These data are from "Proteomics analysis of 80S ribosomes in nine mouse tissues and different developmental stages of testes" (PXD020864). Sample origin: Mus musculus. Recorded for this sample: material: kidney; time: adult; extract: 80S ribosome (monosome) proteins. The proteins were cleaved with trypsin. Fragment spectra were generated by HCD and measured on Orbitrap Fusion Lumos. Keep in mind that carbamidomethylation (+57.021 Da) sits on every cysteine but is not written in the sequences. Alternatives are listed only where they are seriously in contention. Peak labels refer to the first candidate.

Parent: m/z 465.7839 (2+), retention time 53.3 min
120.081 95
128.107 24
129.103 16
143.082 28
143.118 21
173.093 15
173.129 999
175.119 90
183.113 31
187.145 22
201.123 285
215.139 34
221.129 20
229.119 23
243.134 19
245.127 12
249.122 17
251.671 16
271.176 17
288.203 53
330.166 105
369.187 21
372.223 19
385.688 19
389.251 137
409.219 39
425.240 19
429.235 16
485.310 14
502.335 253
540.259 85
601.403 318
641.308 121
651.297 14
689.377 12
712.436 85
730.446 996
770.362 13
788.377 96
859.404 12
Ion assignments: 175.119 (y1) | 288.203 (y2) | 389.251 (y3) | 502.335 (y4) | 251.671 (y4^2+) | 601.403 (y5) | 730.446 (y6) | 201.123 (b2) | 330.166 (b3) | 429.235 (b4) | 271.176 (y2-NH3) | 372.223 (y3-NH3) | 485.310 (y4-NH3) | 712.436 (y6-H2O) | 183.113 (b2-H2O) | 173.129 (a2) | 187.145 (int. LT-CO) | 215.139 (int. LT) | 229.119 (int. EV) | 243.134 (int. IE)
What it could be:
* SIEVLTLR - firm, 99%
Theoretical neutral mass: 929.5546 Da | Precursor mass error: -1.4 ppm | Share of listed intensity explained: 83% | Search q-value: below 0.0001 | Taxon: Mus musculus